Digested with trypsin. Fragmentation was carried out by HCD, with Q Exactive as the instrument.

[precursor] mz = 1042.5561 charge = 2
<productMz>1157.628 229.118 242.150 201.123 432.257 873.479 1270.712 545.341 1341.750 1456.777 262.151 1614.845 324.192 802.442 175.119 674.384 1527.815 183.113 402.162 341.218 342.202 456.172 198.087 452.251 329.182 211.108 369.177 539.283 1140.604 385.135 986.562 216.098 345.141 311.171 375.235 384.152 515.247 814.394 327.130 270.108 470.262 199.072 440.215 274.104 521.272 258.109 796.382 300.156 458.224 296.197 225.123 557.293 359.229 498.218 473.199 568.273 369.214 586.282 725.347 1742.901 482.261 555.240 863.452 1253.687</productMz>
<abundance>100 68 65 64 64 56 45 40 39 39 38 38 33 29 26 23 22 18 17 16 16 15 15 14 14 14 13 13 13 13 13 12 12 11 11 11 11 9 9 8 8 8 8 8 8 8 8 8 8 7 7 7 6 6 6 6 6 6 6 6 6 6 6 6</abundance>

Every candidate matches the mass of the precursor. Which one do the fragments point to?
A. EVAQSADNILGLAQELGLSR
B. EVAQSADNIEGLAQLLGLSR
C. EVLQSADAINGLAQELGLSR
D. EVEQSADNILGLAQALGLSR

Answer C: EVLQSADAINGLAQELGLSR. Matched b and y ions by option: 13 for A, 9 for B, 21 for C and 6 for D.

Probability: 99%
Interpreted peaks:
y1: 175.119
QS-H2O internal: 198.087
a2: 201.123
b2-H2O: 211.108
QS internal: 216.098
b2: 229.118
LQ internal: 242.150
QE internal: 258.109
y2: 262.151
SAD internal: 274.104
DAI internal: 300.156
LQS-H2O internal: 311.171
b3-H2O: 324.192
LQS internal: 329.182
VLQ internal: 341.218
b3: 342.202
SADA internal: 345.141
y3: 375.235
QSAD internal: 402.162
y4: 432.257
b4-H2O: 452.251
b4: 470.262
b5-H2O: 539.283
y5: 545.341
b5: 557.293
y6: 674.384
b7-H2O: 725.347
b8-H2O: 796.382
y7: 802.442
b8: 814.394
y8: 873.479
y9: 986.562
y11-NH3: 1140.604
y11: 1157.628
y12-NH3: 1253.687
y12: 1270.712
y13: 1341.750
y14: 1456.777
y15: 1527.815
y16: 1614.845
y17: 1742.901